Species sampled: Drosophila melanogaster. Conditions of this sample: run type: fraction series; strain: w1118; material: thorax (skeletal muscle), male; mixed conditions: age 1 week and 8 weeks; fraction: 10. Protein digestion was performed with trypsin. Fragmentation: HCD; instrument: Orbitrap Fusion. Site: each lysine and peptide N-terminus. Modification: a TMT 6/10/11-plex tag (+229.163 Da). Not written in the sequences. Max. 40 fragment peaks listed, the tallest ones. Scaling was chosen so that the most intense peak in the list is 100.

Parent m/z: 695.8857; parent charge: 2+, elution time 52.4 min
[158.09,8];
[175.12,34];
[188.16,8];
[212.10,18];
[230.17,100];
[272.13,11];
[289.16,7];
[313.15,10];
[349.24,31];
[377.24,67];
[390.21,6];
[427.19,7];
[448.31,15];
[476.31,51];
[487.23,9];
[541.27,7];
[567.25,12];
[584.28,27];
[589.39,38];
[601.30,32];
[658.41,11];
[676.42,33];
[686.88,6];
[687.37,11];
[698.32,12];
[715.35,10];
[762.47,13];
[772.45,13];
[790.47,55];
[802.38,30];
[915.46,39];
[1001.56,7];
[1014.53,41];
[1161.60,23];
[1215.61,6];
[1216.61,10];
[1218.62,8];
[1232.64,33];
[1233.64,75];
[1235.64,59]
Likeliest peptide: FVLSNPNTNR
Estimated probability: 99%
Chemical formula: C58[13C]4H100N17[15N]O18
Monoisotopic mass: 1389.7568 Da
Precursor error: +0.1 ppm
Cleavages seen: 8 of 9
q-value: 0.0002
Species: Drosophila melanogaster
Observed mass: 1389.757 Da
Residues whose order the peaks leave open: P6-N7
Identified fragments: 158.09 -> y1-NH3; 175.12 -> y1; 212.10 -> NP internal; 230.17 -> cleaved tag; 272.13 -> y2-NH3; 289.16 -> y2; 313.15 -> PNT internal; 349.24 -> a1; 377.24 -> b1; 390.21 -> y3; 427.19 -> NPNT internal; 448.31 -> a2; 476.31 -> b2; 487.23 -> y4-NH3; 584.28 -> y5-NH3; 589.39 -> b3; 601.30 -> y5; 658.41 -> b4-H2O; 676.42 -> b4; 686.88 -> precursor-H2O++; 687.37 -> precursor-NH3++; 698.32 -> y6-NH3; 715.35 -> y6; 762.47 -> a5; 772.45 -> b5-H2O; 790.47 -> b5; 802.38 -> y7; 915.46 -> y8; 1001.56 -> b7; 1014.53 -> y9